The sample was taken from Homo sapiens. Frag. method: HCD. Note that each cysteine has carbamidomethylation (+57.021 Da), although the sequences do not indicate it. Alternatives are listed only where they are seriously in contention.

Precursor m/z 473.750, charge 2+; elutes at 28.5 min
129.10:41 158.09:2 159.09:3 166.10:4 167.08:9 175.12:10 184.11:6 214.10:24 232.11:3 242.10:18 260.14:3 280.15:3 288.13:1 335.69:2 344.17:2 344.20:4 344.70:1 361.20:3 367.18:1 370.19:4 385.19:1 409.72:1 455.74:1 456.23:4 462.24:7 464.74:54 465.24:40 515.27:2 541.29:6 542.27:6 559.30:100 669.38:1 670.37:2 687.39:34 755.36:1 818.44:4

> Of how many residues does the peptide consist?
Residues: 7.

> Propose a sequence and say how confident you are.
  QMKPTWR 99%

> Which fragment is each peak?
175.12 y1 | 361.20 y2 | 462.24 y3 | 559.30 y4 | 280.15 y4^2+ | 687.39 y5 | 818.44 y6 | 409.72 y6^2+ | 158.09 y1-NH3 | 344.17 y2-NH3 | 541.29 y4-H2O | 542.27 y4-NH3 | 669.38 y5-H2O | 670.37 y5-NH3 | 335.69 y5-NH3^2+ | 242.10 b2-H2O | 370.19 b3-H2O | 232.11 a2 | 464.74 precursor-H2O^2+ | 465.24 precursor-NH3^2+ | 260.14 int(MK) | 288.13 int(TW) | 367.18 int(PTW-H2O) | 385.19 int(PTW) | 159.09 imm(W)

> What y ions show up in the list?
y1, y2, y3, y4, y5 and y6.

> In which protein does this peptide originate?
Xaa-Arg dipeptidase (PM20D2, Q8IYS1), residues 244 to 250.

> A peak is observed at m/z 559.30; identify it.
What appears at m/z 559.30 is y4, namely the last 4 residues (PTWR), charge 1+.

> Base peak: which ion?
Ion: y4. m/z: 559.30. Corresponds to the last 4 residues (PTWR), charge 1+.